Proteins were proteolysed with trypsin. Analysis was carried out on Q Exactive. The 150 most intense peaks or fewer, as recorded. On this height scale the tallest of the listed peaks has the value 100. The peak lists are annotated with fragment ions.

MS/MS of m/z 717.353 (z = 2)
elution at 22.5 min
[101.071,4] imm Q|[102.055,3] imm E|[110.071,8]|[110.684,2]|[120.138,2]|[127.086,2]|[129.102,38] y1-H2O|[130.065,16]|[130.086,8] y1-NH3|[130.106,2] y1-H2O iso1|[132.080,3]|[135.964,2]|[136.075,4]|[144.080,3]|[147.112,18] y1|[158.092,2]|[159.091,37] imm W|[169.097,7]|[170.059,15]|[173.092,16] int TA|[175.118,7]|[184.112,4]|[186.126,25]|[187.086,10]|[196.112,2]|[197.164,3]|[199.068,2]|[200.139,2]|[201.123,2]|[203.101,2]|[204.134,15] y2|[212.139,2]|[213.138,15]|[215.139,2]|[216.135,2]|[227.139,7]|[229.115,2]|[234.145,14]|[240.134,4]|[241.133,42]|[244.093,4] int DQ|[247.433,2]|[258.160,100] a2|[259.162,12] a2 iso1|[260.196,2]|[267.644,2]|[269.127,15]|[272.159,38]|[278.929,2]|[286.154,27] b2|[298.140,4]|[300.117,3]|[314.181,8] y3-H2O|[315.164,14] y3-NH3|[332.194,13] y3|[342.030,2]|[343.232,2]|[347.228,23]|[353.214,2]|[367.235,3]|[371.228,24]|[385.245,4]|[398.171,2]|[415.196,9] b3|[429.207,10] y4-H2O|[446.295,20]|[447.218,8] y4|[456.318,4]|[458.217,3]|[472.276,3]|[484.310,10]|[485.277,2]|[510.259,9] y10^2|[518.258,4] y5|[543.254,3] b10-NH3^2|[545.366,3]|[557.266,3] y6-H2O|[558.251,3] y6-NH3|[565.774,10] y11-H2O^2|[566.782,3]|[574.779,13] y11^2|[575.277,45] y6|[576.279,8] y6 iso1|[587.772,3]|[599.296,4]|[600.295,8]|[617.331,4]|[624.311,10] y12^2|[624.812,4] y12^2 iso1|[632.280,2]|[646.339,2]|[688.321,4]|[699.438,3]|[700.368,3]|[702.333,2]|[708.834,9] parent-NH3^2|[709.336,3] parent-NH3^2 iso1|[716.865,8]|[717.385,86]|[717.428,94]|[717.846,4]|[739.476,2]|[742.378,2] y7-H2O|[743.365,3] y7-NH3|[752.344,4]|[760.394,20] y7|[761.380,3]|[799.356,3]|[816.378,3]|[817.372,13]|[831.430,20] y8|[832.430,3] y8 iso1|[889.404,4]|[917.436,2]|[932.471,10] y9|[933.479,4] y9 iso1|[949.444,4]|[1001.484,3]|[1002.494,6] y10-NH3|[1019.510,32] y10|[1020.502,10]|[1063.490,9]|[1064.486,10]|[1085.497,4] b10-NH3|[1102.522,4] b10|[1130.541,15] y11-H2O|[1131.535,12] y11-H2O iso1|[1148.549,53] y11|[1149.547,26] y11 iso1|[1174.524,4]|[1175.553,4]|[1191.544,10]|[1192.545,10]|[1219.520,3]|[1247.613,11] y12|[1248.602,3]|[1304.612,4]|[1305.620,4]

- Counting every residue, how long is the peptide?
  The peptide has 13 residues.

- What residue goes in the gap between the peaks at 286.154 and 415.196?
  Difference 129.042, in line with glutamate (E) (residue mass 129.043).

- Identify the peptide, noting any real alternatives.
  WVESTAK[Carbamidomethyl]GADQGK (prob. 90%)

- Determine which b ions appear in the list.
  b2, b3 and b10.